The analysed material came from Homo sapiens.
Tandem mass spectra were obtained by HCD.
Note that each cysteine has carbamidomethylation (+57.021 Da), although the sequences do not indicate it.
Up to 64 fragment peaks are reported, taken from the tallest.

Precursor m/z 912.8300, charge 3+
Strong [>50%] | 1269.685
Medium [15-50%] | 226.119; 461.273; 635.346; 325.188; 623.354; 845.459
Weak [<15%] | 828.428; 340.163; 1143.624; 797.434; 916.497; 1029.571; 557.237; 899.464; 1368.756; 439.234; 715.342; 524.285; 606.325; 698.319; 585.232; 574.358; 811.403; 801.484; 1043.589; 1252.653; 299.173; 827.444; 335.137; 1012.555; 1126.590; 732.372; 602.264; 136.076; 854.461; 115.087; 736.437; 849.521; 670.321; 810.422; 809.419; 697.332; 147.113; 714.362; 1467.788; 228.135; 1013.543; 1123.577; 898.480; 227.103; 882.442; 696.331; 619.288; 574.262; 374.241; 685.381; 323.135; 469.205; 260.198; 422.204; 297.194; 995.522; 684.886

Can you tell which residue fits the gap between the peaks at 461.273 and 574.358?
The observed gap, 113.085, agrees with the residue mass of leucine or isoleucine (L/I), 113.084.

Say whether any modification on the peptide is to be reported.
Nope.

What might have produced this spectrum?
NGYNGLLIAINPQVPENQNLISNIK, 99%

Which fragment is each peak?
y11 (1269.685) | internal PQ (226.119) | y4 (461.273) | y11^2 (635.346) | internal INP (325.188) | b8 (845.459) | b8-NH3 (828.428) | internal NPQ (340.163) | b11 (1143.624) | y14^2 (797.434) | b9 (916.497) | b10 (1029.571) | b9-NH3 (899.464) | y12 (1368.756) | internal NPQV (439.234) | b7-NH3 (715.342) | y5 (574.358) | y7 (801.484) | y9 (1043.589) | y11-NH3 (1252.653) | internal AIN (299.173) | b8-H2O (827.444) | b3 (335.137) | b10-NH3 (1012.555) | b11-NH3 (1126.590) | b7 (732.372) | b6-NH3 (602.264) | imm Y (136.076) | y15^2 (854.461) | y1 (147.113) | b7-H2O (714.362) | b14 (1467.788) | internal IN (228.135) | b9-H2O (898.480) | internal PE (227.103) | internal PENQNL (696.331) | b6 (619.288) | y3 (374.241) | internal PENQ (469.205) | y2 (260.198) | y12^2 (684.886)

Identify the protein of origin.
Calcium-activated chloride channel regulator 2 (CLCA2, Q9UQC9), residues 38 to 62.

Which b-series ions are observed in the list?
b3, b6, b7, b8, b9, b10, b11 and b14.

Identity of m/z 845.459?
m/z: 845.459 | Ion: b8 | Description: the first 8 residues (NGYNGLLI), charge 1+